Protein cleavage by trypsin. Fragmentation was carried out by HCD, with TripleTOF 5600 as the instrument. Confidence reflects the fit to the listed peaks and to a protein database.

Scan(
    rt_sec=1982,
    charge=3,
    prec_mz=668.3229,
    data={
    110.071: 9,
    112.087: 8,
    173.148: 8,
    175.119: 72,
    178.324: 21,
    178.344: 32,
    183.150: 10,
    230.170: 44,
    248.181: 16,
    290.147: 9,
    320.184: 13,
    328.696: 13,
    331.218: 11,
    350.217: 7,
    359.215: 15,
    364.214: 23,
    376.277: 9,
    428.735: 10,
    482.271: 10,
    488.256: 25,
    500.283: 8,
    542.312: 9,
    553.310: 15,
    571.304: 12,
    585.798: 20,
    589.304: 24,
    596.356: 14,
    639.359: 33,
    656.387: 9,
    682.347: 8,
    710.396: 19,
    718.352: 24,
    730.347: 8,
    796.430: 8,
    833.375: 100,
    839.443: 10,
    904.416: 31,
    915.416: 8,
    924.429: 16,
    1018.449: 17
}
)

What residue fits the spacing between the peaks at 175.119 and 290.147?
The gap is 115.028, which matches aspartate (D), residue mass 115.027.

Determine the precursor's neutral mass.
Applying (m/z − 1.00728) × 3 yields 2001.947 Da.

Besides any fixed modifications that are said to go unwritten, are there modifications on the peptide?
Yes. To be listed: a TMT 6/10/11-plex tag on the N-terminus.

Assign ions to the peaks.
- y1, 175.119
- y2, 290.147
- y5, 656.387
- y5^2+, 328.696
- y6^2+, 364.214
- y7^2+, 428.735
- y10^2+, 585.798
- b1, 359.215
- b2, 488.256
- b3, 589.304
- b4, 718.352
- b5, 833.375
- b6, 904.416
- b7, 1018.449
- y4-NH3, 542.312
- y5-NH3, 639.359
- y5-NH3^2+, 320.184
- y6-NH3, 710.396
- y7-NH3, 839.443
- a1, 331.218
- internal-PLRD, 482.271
- imm. R-NH3, 112.087
- tag ion, 230.170

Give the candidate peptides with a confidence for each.
(+229.16)-EETEDANEEAPLRDR (0.99)